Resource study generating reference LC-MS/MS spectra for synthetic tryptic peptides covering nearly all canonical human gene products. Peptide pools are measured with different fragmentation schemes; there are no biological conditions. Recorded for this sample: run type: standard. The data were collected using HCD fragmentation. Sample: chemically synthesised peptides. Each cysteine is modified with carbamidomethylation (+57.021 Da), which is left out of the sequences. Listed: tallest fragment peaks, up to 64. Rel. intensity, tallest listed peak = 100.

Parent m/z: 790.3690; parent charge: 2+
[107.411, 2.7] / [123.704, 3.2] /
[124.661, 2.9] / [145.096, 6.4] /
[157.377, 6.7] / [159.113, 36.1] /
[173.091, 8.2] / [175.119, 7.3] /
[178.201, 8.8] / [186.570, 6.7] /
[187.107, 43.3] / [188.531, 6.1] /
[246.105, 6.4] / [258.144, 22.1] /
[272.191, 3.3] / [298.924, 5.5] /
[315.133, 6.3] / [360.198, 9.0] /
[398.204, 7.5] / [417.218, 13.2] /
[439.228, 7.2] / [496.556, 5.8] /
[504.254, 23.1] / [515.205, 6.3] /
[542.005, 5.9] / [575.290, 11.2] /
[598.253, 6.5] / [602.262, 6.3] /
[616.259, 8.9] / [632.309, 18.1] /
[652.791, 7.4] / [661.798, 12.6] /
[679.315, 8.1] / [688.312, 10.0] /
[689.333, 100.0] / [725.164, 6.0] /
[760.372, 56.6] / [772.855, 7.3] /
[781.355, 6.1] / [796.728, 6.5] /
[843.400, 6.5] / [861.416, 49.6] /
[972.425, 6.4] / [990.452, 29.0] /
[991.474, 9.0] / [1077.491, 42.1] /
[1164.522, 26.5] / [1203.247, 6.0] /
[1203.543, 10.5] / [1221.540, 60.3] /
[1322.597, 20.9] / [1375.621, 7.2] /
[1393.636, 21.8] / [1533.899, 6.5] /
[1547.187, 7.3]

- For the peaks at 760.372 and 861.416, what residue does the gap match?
  Gap: 101.044 | Match: threonine (T) | Residue mass: 101.048

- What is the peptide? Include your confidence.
  SVATGSSETAGGASGGGAR
Probability: 0.99

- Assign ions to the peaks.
  145.096 → internal AT-CO
159.113 → a2
173.091 → internal AT
175.119 → y1
187.107 → b2
258.144 → b3
360.198 → y4
398.204 → b5-H2O
417.218 → y5
504.254 → y6
575.290 → y7
602.262 → y15-H2O^2
632.309 → y8
652.791 → y16-H2O^2
661.798 → y16^2
688.312 → y17-H2O^2
689.333 → y9
760.372 → y10
781.355 → p-H2O^2
843.400 → y11-H2O
861.416 → y11
990.452 → y12
1077.491 → y13
1164.522 → y14
1203.543 → y15-H2O
1221.540 → y15
1322.597 → y16
1375.621 → y17-H2O
1393.636 → y17